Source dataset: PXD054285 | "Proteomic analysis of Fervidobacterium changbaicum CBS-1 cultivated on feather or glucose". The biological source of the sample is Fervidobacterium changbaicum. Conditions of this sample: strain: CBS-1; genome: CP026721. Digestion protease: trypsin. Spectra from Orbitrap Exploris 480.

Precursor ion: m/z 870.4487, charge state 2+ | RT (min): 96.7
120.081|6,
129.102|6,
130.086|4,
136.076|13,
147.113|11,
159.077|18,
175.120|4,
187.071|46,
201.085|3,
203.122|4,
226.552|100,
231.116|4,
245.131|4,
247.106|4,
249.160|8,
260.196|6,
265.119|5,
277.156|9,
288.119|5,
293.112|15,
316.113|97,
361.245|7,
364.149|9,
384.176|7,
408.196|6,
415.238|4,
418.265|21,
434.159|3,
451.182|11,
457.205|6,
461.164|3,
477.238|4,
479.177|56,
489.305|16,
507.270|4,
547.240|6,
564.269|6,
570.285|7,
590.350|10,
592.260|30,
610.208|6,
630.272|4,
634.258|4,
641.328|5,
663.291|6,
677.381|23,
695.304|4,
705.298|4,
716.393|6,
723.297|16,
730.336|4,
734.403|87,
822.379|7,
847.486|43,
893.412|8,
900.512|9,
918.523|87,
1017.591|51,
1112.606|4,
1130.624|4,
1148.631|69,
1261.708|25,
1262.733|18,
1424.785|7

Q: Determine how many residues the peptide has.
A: Residues: 17.

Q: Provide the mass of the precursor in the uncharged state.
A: M = (m/z − 1.00728) × 2 = 1738.883 Da.

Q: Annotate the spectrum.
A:
129.102 → y1-H2O+
130.086 → y1-NH3+
136.076 → Y immonium
147.113 → y1+
159.077 → a2+
187.071 → b2+
201.085 → AE internal
203.122 → MV-CO internal
231.116 → MV internal
245.131 → IM internal
249.160 → YI-CO internal
260.196 → y2+
265.119 → EY-CO internal
277.156 → YI internal
288.119 → a3+
293.112 → EY internal
316.113 → b3+
361.245 → y3+
364.149 → AEY internal
408.196 → YIM internal
415.238 → y9-H2O++
418.265 → y4+
451.182 → a4+
461.164 → b4-H2O+
479.177 → b4+
489.305 → y5+
564.269 → a5+
590.350 → y6+
592.260 → b5+
677.381 → y7+
695.304 → a6+
716.393 → y8-H2O+
723.297 → b6+
734.403 → y8+
847.486 → y9+
893.412 → b8+
900.512 → y10-H2O+
918.523 → y10+
1017.591 → y11+
1130.624 → y12-H2O+
1148.631 → y12+
1261.708 → y13+
1424.785 → y14+

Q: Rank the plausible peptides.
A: DAEYIMVALGSTAGTIK, firm